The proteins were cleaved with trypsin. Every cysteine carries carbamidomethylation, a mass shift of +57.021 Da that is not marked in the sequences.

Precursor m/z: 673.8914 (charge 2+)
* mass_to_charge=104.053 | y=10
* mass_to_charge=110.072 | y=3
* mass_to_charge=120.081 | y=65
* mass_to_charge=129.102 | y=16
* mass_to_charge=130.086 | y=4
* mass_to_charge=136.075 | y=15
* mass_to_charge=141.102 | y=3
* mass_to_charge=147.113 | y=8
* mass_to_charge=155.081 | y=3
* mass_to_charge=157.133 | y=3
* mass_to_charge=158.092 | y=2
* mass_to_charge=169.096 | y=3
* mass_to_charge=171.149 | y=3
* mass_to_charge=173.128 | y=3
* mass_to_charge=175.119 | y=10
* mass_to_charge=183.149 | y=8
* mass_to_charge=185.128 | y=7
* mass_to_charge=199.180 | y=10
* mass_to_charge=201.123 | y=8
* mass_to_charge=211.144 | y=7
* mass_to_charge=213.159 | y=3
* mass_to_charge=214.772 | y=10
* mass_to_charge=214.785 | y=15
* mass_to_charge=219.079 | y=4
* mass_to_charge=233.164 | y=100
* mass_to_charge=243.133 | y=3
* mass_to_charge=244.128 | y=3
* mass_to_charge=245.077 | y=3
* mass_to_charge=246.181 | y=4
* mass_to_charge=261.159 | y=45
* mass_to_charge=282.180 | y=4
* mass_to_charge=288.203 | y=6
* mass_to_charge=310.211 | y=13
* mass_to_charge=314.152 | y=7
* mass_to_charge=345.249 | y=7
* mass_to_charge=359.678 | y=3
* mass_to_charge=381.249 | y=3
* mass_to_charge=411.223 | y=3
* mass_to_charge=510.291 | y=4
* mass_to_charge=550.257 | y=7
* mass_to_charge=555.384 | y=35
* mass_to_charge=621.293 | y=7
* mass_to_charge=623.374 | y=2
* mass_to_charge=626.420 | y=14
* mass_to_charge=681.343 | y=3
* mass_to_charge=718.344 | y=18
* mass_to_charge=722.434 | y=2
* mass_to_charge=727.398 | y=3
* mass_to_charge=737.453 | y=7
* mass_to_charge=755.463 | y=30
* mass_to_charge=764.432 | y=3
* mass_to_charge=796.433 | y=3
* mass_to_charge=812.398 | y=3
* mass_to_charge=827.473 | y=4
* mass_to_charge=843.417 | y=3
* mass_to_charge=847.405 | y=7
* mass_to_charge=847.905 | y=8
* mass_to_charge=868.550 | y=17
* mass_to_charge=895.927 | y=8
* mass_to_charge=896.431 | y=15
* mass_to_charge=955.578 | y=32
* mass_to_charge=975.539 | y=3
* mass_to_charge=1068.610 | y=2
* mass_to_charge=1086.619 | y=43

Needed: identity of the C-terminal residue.
K = lysine.

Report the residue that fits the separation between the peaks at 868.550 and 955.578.
The two peaks differ by 87.028; this matches serine (S), residue mass 87.032.

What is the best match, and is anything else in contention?
FIMSLEAPIVVK
Confidence: 0.99

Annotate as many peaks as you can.
y1	147.113
y2	246.181
y3	345.249
y5	555.384
y6	626.420
y7	755.463
y8	868.550
y9	955.578
y10	1086.619
b2	261.159
y1-H2O	129.102
y1-NH3	130.086
y7-H2O	737.453
y10-H2O	1068.610
a2	233.164
internal AP-CO	141.102
internal AP	169.096
internal SL-CO	173.128
internal PI-CO	183.149
internal SL	201.123
internal PI	211.144
internal IV	213.159
internal MS	219.079
internal LE	243.133
internal API	282.180
internal PIV	310.211
internal APIV	381.249
internal LEAP	411.223
imm. M	104.053
imm. F	120.081
Looks chimeric with: KIEEGGIVFIDEIDKIAVPANSSSR, 4+, precursor 672.61. Ions: y1 175.119, y5 550.257, y6 621.293, y7 718.344, b7 727.398